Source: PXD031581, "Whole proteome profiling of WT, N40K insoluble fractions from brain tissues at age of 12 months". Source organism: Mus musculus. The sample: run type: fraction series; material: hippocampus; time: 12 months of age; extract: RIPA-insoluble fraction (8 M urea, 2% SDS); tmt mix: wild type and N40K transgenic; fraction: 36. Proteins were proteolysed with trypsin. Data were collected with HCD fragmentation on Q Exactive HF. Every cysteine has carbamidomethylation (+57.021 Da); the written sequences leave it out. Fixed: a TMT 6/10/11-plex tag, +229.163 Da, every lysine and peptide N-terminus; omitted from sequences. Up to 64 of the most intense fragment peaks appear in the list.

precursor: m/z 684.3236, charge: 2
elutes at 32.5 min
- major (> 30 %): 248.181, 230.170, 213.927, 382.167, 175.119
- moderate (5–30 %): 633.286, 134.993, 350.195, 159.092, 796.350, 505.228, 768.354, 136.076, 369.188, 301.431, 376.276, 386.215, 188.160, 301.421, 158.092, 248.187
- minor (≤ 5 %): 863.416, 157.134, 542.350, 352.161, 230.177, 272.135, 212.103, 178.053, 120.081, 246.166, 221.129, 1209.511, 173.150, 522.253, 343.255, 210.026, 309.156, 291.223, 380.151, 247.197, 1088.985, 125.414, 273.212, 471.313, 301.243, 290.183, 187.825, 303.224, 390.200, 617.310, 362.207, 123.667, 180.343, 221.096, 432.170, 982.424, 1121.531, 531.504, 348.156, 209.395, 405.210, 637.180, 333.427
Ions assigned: y1+ +R at 175.12, y3+ +PN at 386.22, y6+ +QYW at 863.42, b1+ +C at 390.20, b2+ +D at 505.23, b3+ +Q at 633.29, b4+ +Y at 796.35, b5+ +W at 982.42, y1-NH3+ at 158.09, y2-NH3+ at 272.14, y3-NH3+ at 369.19, a1+ at 362.21, a4+ at 768.35, immonium Y at 136.08, immonium W at 159.09, cleaved tag at 230.17
Top hit: CDQYWPNR (confidence 99%)
Monoisotopic mass: 1366.6291 Da | Precursor mass error: +2.6 ppm | Bonds covered: 6 of 7 | From protein: Receptor-type tyrosine-protein phosphatase S (Ptprs, B0V2N1) | Protein positions: 1460-1467 | Measured neutral mass: 1366.633 Da | Residues whose order the peaks leave open: P6-N7